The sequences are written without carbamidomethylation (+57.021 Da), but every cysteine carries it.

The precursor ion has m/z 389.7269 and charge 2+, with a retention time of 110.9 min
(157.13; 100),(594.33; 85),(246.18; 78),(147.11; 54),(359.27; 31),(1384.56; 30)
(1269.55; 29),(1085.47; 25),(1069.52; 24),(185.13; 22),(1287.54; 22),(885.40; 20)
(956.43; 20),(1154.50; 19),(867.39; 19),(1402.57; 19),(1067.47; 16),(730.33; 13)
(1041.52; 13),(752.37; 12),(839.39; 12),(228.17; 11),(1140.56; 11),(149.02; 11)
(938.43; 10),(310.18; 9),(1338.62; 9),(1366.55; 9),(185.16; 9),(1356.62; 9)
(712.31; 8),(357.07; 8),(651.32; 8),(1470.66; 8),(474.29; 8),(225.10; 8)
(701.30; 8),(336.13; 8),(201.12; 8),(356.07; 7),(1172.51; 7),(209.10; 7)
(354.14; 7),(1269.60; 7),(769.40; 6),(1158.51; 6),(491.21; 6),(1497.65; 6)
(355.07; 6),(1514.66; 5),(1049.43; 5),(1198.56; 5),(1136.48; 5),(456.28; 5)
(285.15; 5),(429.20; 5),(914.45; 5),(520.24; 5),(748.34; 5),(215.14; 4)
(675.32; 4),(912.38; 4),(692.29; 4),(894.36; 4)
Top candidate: AIANVYK - more likely than not
Precursor neutral mass: 777.439 Da
Interpreted peaks:
147.11	y1
157.13	a2
185.13	b2
228.17	a3
285.15	int(ANV)
310.18	y2
594.33	y5

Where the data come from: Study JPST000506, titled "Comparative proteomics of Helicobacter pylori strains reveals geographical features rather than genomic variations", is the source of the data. Sample details: organism: Helicobacter pylori. Enzyme used for proteolysis: trypsin.